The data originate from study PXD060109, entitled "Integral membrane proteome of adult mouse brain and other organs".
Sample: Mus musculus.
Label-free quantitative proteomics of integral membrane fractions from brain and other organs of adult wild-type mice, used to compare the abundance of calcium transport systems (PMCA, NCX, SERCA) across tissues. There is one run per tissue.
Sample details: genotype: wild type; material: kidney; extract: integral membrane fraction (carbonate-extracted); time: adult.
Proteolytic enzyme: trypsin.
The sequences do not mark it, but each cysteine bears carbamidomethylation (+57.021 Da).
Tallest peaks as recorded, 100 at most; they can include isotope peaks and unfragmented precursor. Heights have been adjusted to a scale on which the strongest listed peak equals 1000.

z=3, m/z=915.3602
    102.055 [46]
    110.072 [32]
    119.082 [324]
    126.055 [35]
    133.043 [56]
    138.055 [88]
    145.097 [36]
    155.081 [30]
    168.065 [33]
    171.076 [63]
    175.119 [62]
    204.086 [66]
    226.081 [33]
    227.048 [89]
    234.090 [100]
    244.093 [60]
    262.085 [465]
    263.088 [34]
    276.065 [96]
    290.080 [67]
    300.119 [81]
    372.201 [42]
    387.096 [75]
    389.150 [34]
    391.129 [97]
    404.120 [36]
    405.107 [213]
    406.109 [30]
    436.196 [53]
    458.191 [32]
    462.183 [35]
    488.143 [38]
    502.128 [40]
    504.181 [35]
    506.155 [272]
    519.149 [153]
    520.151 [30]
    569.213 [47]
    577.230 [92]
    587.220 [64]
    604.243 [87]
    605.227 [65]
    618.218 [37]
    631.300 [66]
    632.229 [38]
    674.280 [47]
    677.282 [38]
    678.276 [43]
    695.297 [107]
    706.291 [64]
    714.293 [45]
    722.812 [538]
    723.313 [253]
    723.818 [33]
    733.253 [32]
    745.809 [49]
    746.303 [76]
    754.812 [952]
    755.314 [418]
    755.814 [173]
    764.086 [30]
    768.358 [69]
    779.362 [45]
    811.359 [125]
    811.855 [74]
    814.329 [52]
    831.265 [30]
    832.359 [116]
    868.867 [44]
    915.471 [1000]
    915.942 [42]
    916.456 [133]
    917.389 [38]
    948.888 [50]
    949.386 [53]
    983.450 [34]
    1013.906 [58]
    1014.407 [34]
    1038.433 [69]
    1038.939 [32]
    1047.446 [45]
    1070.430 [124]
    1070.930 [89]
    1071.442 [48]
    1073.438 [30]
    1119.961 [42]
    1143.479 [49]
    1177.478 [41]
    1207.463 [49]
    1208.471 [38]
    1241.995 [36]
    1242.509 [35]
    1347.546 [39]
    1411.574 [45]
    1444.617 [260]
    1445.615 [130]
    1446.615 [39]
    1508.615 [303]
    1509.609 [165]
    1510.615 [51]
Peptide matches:
1) TCEDVNECDIPGFCSQHCVNM[+15.9949]R - 99%
Formula: C107H166N34O41S5; Intensity explained: 73%; Protein: Low-density lipoprotein receptor-related protein 2 (Lrp2, A2ARV4)
Interpreted peaks: 175.12 = y1, 436.20 = y3, 695.30 = y5, 832.36 = y6, 1047.45 = y8, 1207.46 = y9, 604.24 = y9 2+, 1411.57 = y11, 706.29 = y11 2+, 1508.62 = y12, 754.81 = y12 2+, 811.36 = y13 2+, 868.87 = y14 2+, 948.89 = y15 2+, 1070.43 = y17 2+, 1119.96 = y18 2+, 1177.48 = y19 2+, 1242.00 = y20 2+, 262.09 = b2, 391.13 = b3, 506.16 = b4, 605.23 = b5, 372.20 = y3-CH4SO, 631.30 = y5-CH4SO, 678.28 = y5-NH3, 768.36 = y6-CH4SO, 983.45 = y8-CH4SO, 1143.48 = y9-CH4SO, 1444.62 = y12-CH4SO, 722.81 = y12-CH4SO 2+, 745.81 = y12-H2O 2+, 746.30 = y12-NH3 2+, 779.36 = y13-CH4SO 2+, 1038.43 = y17-CH4SO 2+, 488.14 = b4-H2O, 587.22 = b5-H2O, 234.09 = a2, 577.23 = a5, 155.08 = int(PG), 226.08 = int(NE-H2O), 244.09 = int(NE), 276.07 = int(CD), 290.08 = int(CE), 387.10 = int(CED-H2O), 389.15 = int(CDI), 404.12 = int(NEC), 405.11 = int(CED), 458.19 = int(EDVN), 462.18 = int(PGFC), 519.15 = int(NECD), 102.06 = immonium E, 110.07 = immonium H, 133.04 = immonium C(cam), 263.09 = b2 M+1, 406.11 = int(CED) M+1, 520.15 = int(NECD) M+1, 723.31 = y12-CH4SO 2+ M+1, 723.82 = y12-CH4SO 2+ M+2, 755.31 = y12 2+ M+1, 755.81 = y12 2+ M+2, 811.86 = y13 2+ M+1, 949.39 = y15 2+ M+1, 1038.94 = y17-CH4SO 2+ M+1, 1070.93 = y17 2+ M+1, 1208.47 = y9 M+1, 1445.62 = y12-CH4SO M+1, 1446.62 = y12-CH4SO M+2, 1509.61 = y12 M+1, 1510.62 = y12 M+2